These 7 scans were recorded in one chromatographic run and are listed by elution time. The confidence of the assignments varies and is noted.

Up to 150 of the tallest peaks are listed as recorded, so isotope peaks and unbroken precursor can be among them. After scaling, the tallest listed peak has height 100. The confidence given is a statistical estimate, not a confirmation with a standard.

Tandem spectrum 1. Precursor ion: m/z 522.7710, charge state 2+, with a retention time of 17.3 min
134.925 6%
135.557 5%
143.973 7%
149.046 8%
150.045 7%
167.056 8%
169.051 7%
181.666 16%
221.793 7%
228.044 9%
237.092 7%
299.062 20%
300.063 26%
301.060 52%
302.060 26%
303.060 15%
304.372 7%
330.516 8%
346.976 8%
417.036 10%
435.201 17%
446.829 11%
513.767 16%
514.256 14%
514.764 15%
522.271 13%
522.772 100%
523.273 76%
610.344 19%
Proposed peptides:
  RYDHVAQR [60%]
  something unlisted [40%]
Peak identities: b3 at 435.201; precursor-H2O^2+ at 513.767; precursor-NH3^2+ at 514.256; precursor^2+ at 522.772; precursor^2+ isotope at 523.273; y5 at 610.344

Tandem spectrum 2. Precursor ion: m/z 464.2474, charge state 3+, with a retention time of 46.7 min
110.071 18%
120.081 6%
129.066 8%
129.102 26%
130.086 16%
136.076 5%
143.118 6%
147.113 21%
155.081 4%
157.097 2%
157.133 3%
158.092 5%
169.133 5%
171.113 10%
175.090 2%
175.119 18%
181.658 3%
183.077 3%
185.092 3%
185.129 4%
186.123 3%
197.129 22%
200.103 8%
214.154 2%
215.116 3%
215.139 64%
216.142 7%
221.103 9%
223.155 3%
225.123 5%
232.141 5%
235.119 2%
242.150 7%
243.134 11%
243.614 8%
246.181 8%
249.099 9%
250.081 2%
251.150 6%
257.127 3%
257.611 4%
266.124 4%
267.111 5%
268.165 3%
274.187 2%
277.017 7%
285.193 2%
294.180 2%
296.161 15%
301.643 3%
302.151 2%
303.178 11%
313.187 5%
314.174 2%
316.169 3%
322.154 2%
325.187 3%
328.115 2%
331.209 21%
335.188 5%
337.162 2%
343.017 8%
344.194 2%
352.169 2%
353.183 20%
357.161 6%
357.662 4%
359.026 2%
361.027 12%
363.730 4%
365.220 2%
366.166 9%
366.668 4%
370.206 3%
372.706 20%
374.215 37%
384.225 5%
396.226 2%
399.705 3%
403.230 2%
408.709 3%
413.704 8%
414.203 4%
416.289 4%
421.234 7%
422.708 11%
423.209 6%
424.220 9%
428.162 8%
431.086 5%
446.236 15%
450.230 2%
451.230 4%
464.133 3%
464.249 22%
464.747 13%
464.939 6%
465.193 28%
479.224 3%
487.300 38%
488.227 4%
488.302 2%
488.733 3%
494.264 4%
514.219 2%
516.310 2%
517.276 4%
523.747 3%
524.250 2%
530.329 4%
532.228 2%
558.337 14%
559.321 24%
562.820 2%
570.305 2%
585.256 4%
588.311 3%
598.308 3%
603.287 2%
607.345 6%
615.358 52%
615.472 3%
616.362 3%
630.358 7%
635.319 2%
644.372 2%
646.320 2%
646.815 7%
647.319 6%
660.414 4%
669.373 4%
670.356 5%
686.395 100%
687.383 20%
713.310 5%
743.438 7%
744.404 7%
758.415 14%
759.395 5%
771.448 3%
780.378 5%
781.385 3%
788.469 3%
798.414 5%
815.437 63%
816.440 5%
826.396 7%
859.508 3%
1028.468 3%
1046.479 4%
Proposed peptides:
  EHAGHAQLMAVVK [99%]
PTMs: none; Share of listed intensity explained: 20%; Bonds covered: 10 of 12; Residues whose order the peaks leave open: A3-H5
Peak identities: imm. H at 110.071; y1-H2O at 129.102; y1-NH3 at 130.086; y1 at 147.113; y2 at 246.181; b2-H2O at 249.099; b5-H2O^2+ at 257.611; b2 at 267.111; b7-H2O^2+ at 357.161; b7-H2O^2+ isotope at 357.662; b7^2+ at 366.166; b7^2+ isotope at 366.668; b8-H2O^2+ at 413.704; b8-H2O^2+ isotope at 414.203; y4 at 416.289; y12^3+ at 421.234; b8^2+ at 422.708; b8^2+ isotope at 423.209; precursor^3+ at 464.249; b9-H2O^2+ at 479.224; b9^2+ at 488.227; b9^2+ isotope at 488.733; b5-H2O at 514.219; b10^2+ at 523.747; b10^2+ isotope at 524.250; b5 at 532.228; y11^2+ at 562.820; b6-H2O at 585.256; y6 at 660.414; b7-H2O at 713.310; y7-NH3 at 771.448; y7 at 788.469; b8-H2O at 826.396; y8 at 859.508; b10-H2O at 1028.468; b10 at 1046.479
Looks chimeric with: SPHLEAFK, charge 2, m/z 464.75; its peaks: b2 at 185.092; y2 at 294.180; b3 at 322.154; y3 at 365.220; y4 at 494.264; y5 at 607.345; b6 at 635.319; y6 at 744.404

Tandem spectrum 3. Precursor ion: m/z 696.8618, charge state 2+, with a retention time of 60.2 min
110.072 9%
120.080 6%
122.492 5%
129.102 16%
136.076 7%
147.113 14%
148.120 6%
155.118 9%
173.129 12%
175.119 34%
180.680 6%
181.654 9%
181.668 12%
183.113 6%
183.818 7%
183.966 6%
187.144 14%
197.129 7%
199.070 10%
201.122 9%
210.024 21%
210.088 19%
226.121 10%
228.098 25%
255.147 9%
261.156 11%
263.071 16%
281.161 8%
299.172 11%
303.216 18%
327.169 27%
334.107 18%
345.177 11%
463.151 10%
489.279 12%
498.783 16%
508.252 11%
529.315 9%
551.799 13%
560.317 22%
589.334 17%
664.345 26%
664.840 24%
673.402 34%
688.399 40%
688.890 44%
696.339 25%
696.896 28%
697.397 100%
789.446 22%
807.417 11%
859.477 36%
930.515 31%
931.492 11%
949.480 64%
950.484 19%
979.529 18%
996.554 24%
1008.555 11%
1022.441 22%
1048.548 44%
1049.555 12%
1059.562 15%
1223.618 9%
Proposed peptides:
  GSTVVC[+57.0215]TVTGNGLK [90%]
PTMs: carbamidomethylation on C6; Share of listed intensity explained: 26%; Bonds covered: 6 of 13; Residues whose order the peaks leave open: G1-V4, T9-L13
Peak identities: y1-H2O at 129.102; y1 at 147.113; b3-H2O at 228.098; b4-H2O at 327.169; b4 at 345.177; y6 at 589.334; y7 at 688.399; y8 at 789.446; y9 at 949.480; y9 isotope at 950.484; y10 at 1048.548; y10 isotope at 1049.555

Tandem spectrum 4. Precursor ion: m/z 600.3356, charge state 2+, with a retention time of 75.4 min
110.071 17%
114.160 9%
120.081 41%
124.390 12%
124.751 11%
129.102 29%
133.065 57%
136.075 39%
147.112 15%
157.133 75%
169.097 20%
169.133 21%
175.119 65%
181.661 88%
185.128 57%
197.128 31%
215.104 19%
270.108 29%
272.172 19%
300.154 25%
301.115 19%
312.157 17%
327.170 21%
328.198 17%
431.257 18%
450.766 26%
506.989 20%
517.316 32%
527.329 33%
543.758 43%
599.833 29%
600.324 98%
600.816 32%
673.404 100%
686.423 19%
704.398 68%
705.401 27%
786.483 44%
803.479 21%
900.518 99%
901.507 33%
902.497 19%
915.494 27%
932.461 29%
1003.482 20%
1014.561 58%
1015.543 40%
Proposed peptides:
  ALDPVTSELVR [90%]
PTMs: none; Share of listed intensity explained: 30%; Bonds covered: 4 of 10; Residues whose order the peaks leave open: A1-L2, P4-V5, T6-V10
Peak identities: a2 at 157.133; y1 at 175.119; b2 at 185.128; b3 at 300.154; DPV internal at 312.157; y8^2+ at 450.766; y6 at 704.398; y6 isotope at 705.401; y8 at 900.518; y9 at 1015.543

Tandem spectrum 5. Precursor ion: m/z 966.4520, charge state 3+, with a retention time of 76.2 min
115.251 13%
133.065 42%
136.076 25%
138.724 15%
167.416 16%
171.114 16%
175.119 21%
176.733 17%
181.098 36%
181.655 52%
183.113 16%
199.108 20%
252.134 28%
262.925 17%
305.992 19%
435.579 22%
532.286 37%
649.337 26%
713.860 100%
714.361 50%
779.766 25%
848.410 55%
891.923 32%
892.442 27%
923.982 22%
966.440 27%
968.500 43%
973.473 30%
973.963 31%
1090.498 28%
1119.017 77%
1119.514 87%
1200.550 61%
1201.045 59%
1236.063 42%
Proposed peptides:
  LDPTAYGAYYSGPDEGPASPAERPPYR [90%]
PTMs: none; Share of listed intensity explained: 68%; Bonds covered: 11 of 26; Residues whose order the peaks leave open: L1-T4, A8-Y9, G12-D14, G16-R23, P24-Y26
Peak identities: imm. Y at 136.076; PT-CO internal at 171.114; y1 at 175.119; PT-H2O internal at 181.098; PT internal at 199.108; y4 at 532.286; y12^2+ at 649.337; y13^2+ at 713.860; y13^2+ isotope at 714.361; y16^2+ at 848.410; y17^2+ at 891.923; y8-NH3 at 968.500; y18^2+ at 973.473; y20^2+ at 1090.498; y21^2+ at 1119.017; y21^2+ isotope at 1119.514; y22^2+ at 1200.550; y22^2+ isotope at 1201.045; y23^2+ at 1236.063

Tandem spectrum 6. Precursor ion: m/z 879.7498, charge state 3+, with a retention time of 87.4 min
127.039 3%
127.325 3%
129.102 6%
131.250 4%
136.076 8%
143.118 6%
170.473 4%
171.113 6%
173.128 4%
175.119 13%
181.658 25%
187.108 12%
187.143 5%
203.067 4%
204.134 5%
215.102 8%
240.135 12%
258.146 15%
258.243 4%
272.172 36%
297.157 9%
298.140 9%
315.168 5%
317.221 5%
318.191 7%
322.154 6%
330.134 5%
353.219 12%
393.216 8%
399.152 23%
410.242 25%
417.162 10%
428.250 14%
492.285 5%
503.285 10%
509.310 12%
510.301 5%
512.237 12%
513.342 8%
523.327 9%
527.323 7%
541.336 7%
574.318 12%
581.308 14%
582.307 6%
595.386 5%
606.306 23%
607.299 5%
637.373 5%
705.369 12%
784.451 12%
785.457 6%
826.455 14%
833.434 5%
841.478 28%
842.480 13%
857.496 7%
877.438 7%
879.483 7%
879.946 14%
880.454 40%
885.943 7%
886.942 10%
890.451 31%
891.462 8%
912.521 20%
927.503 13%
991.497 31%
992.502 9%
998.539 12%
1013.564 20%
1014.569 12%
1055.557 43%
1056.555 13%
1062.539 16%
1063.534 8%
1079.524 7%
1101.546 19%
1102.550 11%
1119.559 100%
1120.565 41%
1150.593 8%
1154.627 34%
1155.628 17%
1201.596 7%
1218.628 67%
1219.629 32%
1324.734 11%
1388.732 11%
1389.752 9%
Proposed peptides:
  DVDSIYSSPM[+15.9949]AADQQTAGPLAGELGK [90%]
PTMs: oxidation on M10; Share of listed intensity explained: 20%; Bonds covered: 12 of 25; Residues whose order the peaks leave open: D1-V2, I5-S8, P9-Q15, P19-L20, G22-E23, G25-K26
Peak identities: y1-H2O at 129.102; imm. Y at 136.076; a2 at 187.108; y2 at 204.134; b2 at 215.102; y3 at 317.221; b3 at 330.134; b4-H2O at 399.152; b4 at 417.162; y4-H2O at 428.250; y5 at 503.285; b5-H2O at 512.237; y6 at 574.318; y8 at 784.451; y8 isotope at 785.457; y9 at 841.478; y9 isotope at 842.480; y18-NH3^2+ at 877.438; y18^2+ at 885.943; y10 at 912.521; y11 at 1013.564; y11 isotope at 1014.569
Looks chimeric with: GLSIGIVGATGQVGQVM[+15.9949]R, charge 2, m/z 879.98; its peaks: b2 at 171.113; y1 at 175.119; b3 at 258.146; y2 at 322.154; b6 at 541.336; y5 at 606.306; y6 at 705.369; y7 at 833.434; y8 at 890.451; y9 at 991.497; y10 at 1062.539; y11 at 1119.559; y12 at 1218.628; y14 at 1388.732

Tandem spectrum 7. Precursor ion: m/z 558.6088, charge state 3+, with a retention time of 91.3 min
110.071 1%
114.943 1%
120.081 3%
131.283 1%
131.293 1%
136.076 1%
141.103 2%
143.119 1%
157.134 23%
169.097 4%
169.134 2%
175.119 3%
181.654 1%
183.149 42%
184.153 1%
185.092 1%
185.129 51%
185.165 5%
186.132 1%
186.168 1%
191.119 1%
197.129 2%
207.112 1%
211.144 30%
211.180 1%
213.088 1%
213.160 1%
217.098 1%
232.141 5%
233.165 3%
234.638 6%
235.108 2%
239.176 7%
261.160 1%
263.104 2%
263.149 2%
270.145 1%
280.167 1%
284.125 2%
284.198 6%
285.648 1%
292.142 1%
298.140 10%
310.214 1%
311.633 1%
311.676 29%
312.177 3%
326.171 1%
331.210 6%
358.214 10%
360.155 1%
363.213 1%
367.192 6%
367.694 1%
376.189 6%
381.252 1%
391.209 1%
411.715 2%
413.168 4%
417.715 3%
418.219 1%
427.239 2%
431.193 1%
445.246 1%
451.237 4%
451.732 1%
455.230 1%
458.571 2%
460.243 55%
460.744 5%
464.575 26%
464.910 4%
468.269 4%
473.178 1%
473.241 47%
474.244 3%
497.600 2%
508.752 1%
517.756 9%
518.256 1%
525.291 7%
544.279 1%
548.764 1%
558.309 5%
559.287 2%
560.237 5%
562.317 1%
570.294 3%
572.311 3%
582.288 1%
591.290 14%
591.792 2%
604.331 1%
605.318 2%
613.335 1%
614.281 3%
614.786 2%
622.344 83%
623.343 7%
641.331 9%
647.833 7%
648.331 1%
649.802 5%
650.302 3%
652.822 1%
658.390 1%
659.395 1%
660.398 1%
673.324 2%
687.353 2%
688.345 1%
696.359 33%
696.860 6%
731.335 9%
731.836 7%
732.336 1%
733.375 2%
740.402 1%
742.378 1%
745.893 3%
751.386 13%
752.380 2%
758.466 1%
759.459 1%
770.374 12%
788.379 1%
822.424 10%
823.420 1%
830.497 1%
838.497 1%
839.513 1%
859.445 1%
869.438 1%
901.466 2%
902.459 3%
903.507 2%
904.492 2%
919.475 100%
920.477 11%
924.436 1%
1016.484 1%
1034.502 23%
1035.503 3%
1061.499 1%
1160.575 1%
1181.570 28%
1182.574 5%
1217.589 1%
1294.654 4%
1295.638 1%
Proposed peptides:
  VLYAMFDSGFRPDR [90%]
PTMs: none; Share of listed intensity explained: 7%; Bonds covered: 6 of 13; Residues whose order the peaks leave open: V1-L2, F6-D7, S8-D13
Peak identities: imm. F at 120.081; imm. Y at 136.076; y1 at 175.119; a2 at 185.165; a2 isotope at 186.168; b2 at 213.160; y4-H2O^2+ at 263.149; b3-H2O at 358.214; y7^2+ at 417.715; y7^2+ isotope at 418.219; y4-H2O at 525.291; y9^2+ at 548.764; y10^2+ at 614.281; y10^2+ isotope at 614.786; y11^2+ at 649.802; y11^2+ isotope at 650.302; y12^2+ at 731.335; y12^2+ isotope at 731.836; y12^2+ 2nd isotope at 732.336
Looks chimeric with: IAVPLFDPAEPGHVGR, charge 3, m/z 558.97; its peaks: b2 at 185.129; y2 at 232.141; b3 at 284.198; y3 at 331.210; b4 at 381.252; y4 at 468.269; y6 at 622.344; y7 at 751.386; y8 at 822.424; y9 at 919.475; y10 at 1034.502; y11 at 1181.570; y12 at 1294.654

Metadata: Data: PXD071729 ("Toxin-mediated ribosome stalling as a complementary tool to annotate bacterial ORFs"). Organism(s): Mycobacterium tuberculosis H37Rv. Enzyme: trypsin. Measurements were performed with Orbitrap Eclipse as the instrument.